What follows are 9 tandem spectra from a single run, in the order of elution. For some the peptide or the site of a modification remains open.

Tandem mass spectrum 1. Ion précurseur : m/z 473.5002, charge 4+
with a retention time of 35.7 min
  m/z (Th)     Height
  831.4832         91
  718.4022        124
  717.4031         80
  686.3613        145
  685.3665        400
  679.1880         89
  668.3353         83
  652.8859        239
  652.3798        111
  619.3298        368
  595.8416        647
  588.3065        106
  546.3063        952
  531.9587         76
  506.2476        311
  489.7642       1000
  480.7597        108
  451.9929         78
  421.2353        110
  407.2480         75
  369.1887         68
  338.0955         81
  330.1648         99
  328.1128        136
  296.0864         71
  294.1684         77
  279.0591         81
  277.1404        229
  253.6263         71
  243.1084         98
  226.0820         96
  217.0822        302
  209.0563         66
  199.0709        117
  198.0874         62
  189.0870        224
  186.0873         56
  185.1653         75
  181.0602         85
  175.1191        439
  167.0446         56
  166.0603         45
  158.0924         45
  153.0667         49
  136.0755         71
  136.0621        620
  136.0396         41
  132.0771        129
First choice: NQESELVIHRPN(deam)GQIR, probability 0.85
Formula: C79H131N27O27 | Explained intensity: 62%
Peak annotations: 158.0924 is y1-17, 175.1191 is y1, 186.0873 is int GQ, 189.0870 is int ES-28, 199.0709 is int ES-18, 217.0822 is int ES, 226.0820 is b2-17, 243.1084 is b2, 294.1684 is int HR, 330.1648 is int SEL, 369.1887 is int RPN(deam), 407.2480 is int IHR, 421.2353 is y7^2, 489.7642 is y8^2, 506.2476 is int HRPN(deam), 546.3063 is y9^2, 588.3065 is y5, 595.8416 is y10^2, 652.3798 is y11^2, 668.3353 is y6-17, 685.3665 is y6

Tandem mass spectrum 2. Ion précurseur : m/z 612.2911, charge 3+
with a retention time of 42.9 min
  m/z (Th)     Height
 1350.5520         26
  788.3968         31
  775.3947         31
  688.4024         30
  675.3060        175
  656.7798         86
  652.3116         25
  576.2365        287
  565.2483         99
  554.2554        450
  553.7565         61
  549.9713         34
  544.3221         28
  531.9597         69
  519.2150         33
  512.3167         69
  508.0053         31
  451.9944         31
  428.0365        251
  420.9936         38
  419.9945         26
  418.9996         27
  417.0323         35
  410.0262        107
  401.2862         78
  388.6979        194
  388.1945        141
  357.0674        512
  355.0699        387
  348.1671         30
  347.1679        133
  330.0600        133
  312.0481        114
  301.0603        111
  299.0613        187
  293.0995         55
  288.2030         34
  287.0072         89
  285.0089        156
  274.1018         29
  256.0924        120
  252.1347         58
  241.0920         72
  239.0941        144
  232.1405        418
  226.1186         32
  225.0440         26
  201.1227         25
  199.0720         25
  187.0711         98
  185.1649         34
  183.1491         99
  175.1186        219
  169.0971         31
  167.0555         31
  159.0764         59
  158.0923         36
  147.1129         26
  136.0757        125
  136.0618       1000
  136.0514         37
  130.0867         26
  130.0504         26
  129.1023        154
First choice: GESAPATAYGAAIVGGDN(deam)GR, probability 0.90
Formula: C76H119N23O30 | Explained intensity: 24%
Peak annotations: 136.0757 is imm Y, 158.0923 is y1-17, 159.0764 is a2, 175.1186 is y1, 187.0711 is b2, 232.1405 is y2, 256.0924 is b3-18, 274.1018 is b3, 347.1679 is y3, 519.2150 is y5, 576.2365 is y6, 675.3060 is y7, 788.3968 is y8

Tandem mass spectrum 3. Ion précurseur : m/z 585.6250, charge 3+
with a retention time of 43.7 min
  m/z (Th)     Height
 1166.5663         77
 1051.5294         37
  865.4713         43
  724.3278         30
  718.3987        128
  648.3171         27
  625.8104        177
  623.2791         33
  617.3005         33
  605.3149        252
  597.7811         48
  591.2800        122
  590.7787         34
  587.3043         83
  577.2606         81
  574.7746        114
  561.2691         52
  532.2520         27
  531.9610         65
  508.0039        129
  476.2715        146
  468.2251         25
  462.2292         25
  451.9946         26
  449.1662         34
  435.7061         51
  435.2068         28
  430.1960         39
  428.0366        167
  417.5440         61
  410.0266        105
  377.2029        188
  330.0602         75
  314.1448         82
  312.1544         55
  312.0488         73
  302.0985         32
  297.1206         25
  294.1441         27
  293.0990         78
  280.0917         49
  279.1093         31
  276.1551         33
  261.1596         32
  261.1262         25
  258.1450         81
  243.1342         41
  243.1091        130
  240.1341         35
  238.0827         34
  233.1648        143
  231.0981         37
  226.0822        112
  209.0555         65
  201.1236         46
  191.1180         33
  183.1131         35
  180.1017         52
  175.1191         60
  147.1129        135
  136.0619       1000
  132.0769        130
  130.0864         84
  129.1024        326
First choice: NQAFKN(deam)GEFIEVTEK, probability 0.95
Formula: C78H119N19O27 | Explained intensity: 39% | From protein: Alkyl hydroperoxide reductase C (ahpC, A6T679) | Protein positions: 13-27 | Species: Klebsiella pneumoniae
Peak annotations: 129.1024 is y1-18, 130.0864 is y1-17, 147.1129 is y1, 180.1017 is y3-18^2, 226.0822 is b2-17, 243.1091 is b2, 258.1450 is y2-18, 276.1551 is y2, 297.1206 is b3-17, 302.0985 is int N(deam)GE, 314.1448 is b3, 377.2029 is y3, 430.1960 is int KN(deam)GE, 449.1662 is int N(deam)GEF, 476.2715 is y4, 574.7746 is y10-18^2, 587.3043 is y5-18, 605.3149 is y5, 718.3987 is y6, 865.4713 is y7, 1051.5294 is y9, 1166.5663 is y10

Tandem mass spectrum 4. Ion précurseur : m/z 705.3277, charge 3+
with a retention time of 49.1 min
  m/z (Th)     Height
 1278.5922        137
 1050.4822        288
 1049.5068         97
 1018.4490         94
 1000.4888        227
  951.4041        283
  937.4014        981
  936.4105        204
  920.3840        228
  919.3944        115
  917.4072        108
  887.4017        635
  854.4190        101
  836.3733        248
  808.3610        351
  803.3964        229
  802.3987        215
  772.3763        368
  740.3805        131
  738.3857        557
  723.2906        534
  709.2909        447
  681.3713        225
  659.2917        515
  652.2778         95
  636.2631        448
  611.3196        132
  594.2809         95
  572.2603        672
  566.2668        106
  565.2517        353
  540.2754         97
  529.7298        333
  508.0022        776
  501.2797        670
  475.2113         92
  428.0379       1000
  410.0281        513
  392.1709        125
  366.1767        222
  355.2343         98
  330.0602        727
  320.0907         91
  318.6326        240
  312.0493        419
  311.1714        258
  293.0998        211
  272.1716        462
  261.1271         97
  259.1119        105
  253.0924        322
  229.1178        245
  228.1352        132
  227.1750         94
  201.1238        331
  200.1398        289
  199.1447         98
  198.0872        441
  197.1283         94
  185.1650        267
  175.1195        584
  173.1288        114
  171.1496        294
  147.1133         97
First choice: DHLNGN(deam)GVEIIDISPM(ox)GC(cam)R, probability 0.55; or DHLN(deam)GNGVEIIDISPM(ox)GC(cam)R, probability 0.45
Peak annotations, assuming the first: 175.1195 is y1, 253.0924 is b2, 318.6326 is y5^2, 366.1767 is b3, 392.1709 is y3, 475.2113 is y4-64, 572.2603 is y5-64, 636.2631 is y5, 652.2778 is b6, 659.2917 is y6-64, 709.2909 is b7, 723.2906 is y6, 772.3763 is y7-64, 808.3610 is b8, 836.3733 is y7, 887.4017 is y8-64, 919.3944 is b9-18, 920.3840 is b9-17, 937.4014 is b9, 951.4041 is y8, 1000.4888 is y9-64, 1050.4822 is b10, 1278.5922 is b12

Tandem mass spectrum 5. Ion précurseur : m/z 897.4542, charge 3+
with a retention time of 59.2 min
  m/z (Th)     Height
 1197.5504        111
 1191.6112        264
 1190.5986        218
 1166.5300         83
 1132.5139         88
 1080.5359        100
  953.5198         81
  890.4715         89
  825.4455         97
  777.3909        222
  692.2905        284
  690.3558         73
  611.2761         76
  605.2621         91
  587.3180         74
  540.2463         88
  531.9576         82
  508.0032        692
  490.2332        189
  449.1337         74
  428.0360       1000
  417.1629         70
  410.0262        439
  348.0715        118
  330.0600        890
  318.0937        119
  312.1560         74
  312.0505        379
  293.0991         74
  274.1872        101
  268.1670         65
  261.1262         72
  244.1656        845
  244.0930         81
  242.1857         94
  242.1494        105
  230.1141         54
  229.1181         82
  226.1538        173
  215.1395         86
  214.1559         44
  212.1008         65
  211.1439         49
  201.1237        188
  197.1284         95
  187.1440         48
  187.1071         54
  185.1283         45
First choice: ATLKPEGQQALDQLYTQLSN(deam)MDPK, probability 0.90
Formula: C116H188N30O41S | Explained intensity: 24%
Peak annotations: 226.1538 is y2-18, 244.1656 is y2, 268.1670 is b3-18, 449.1337 is int SN(deam)MD, 490.2332 is y4, 605.2621 is y5, 611.2761 is int PEGQQA, 692.2905 is y6, 825.4455 is b8, 953.5198 is b9, 1197.5504 is y10

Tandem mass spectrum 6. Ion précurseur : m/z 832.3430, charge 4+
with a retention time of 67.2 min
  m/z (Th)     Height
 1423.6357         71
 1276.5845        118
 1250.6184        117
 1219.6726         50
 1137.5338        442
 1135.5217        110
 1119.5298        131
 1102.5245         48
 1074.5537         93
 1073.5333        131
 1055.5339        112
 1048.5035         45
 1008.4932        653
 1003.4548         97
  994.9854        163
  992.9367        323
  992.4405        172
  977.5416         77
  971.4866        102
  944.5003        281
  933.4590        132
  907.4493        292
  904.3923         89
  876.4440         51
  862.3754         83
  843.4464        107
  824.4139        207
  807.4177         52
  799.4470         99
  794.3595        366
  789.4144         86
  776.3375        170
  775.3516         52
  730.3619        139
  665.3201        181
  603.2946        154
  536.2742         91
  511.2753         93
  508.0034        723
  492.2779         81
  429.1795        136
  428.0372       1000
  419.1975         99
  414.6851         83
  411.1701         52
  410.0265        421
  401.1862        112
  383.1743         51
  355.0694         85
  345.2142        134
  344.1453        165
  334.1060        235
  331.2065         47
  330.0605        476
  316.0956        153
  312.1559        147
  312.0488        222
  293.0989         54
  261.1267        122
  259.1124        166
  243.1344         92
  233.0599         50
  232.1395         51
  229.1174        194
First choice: QTHEQSY(ph)SQQDFDDIFSSMFGQQAHQR picked at isotope +1, probability 0.50
Peak annotations: 511.2753 is y4, 824.4139 is y7, 971.4866 is y8, 1102.5245 is y9, 1276.5845 is y11

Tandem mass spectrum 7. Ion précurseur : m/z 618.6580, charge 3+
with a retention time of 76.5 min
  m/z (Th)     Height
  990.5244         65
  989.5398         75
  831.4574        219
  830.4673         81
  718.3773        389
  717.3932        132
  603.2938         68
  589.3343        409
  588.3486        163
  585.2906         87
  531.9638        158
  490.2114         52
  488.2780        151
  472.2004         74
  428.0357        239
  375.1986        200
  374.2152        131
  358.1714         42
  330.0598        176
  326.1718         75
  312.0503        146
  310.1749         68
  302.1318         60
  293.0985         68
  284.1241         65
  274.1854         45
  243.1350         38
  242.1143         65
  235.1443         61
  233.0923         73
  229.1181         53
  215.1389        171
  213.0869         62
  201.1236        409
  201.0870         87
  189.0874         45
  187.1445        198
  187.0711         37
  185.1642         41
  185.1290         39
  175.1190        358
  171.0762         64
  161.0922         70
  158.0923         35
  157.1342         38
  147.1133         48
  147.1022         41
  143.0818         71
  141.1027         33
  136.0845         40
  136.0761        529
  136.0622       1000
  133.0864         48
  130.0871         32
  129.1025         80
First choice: STAETIVYSALETLAQ(deam)R, probability 0.98
Formula: C80H132N20O30 | Explained intensity: 48% | From protein: Small ribosomal subunit protein uS7 (rpsG, A6TEX9) | Protein positions: 37-53 | Species: Klebsiella pneumoniae
Peak annotations: 136.0761 is imm Y, 157.1342 is int AL-28, 158.0923 is y1-17, 161.0922 is a2, 171.0762 is b2-18, 175.1190 is y1, 185.1290 is int AL, 187.1445 is int TI-28, 189.0874 is b2, 201.0870 is int AE, 215.1389 is int TI, 242.1143 is b3-18, 243.1350 is int LE, 358.1714 is y3-17, 375.1986 is y3, 472.2004 is b5-18, 488.2780 is y4, 490.2114 is b5, 585.2906 is b6-18, 589.3343 is y5, 603.2938 is b6, 718.3773 is y6, 831.4574 is y7, 989.5398 is y9

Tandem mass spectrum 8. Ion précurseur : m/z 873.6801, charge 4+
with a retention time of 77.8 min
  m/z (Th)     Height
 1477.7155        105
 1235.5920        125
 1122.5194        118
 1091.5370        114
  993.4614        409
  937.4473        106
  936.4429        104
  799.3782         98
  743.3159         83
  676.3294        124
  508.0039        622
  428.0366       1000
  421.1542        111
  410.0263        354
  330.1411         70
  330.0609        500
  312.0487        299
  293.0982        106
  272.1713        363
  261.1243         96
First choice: DADGNVLVHGIFASVPYC(cam)VQLLEGPYVETDGR picked at isotope +1, probability 0.55
Peak annotations: 330.1411 is y3-17, 421.1542 is int PYC(cam), 676.3294 is y6, 936.4429 is y8, 937.4473 is y8 isotope, 993.4614 is y9, 1091.5370 is b11, 1122.5194 is y10, 1235.5920 is y11, 1477.7155 is b15-18

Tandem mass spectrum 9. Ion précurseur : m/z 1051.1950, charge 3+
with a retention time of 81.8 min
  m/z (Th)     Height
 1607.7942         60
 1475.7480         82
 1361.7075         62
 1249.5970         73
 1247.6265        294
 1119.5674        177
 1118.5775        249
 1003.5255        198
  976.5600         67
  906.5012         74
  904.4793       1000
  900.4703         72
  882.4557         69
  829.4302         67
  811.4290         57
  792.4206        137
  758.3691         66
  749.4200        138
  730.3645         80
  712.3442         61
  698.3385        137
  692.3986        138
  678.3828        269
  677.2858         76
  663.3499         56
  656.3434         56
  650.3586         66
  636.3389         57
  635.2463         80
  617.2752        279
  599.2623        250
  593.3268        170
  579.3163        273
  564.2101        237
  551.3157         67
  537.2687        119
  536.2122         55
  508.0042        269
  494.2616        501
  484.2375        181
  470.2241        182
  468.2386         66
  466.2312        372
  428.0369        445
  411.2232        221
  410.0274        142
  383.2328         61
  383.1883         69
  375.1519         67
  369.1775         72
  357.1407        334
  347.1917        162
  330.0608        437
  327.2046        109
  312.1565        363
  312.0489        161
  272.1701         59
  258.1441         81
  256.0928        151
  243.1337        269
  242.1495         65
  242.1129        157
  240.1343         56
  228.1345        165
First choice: DTGTIEIVAPLS(ph)GEIVNIEDVPDVVFAEK picked at isotope +2, probability 0.80; or DTGTIEIVAPLS(ph)GEIVN(deam)IEDVPDVVFAEK picked at isotope +1, probability 0.10
From protein: PTS system glucose-specific EIIA component (crr, W9BB51) | Protein positions: 17-45 | Species: Klebsiella pneumoniae
Peak annotations, assuming the first: 256.0928 is b3-18, 258.1441 is y2-18, 312.1565 is int DVP, 327.2046 is int IVN, 347.1917 is y3, 357.1407 is b4-18, 375.1519 is b4, 411.2232 is int VPDV, 470.2241 is b5-18, 494.2616 is y4, 564.2101 is int PLS(ph)GE, 593.3268 is y5, 599.2623 is b6-18, 617.2752 is b6, 692.3986 is y6, 712.3442 is b7-18, 730.3645 is b7, 811.4290 is b8-18, 829.4302 is b8, 882.4557 is b9-18, 900.4703 is b9, 904.4793 is y8, 1118.5775 is y10, 1247.6265 is y11

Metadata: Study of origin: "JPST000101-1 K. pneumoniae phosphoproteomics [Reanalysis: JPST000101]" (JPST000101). The sample material stems from Klebsiella pneumoniae. Sample details: extract: phosphopeptide enrichment. Protein digestion was performed with trypsin. Spectra from TripleTOF 5600.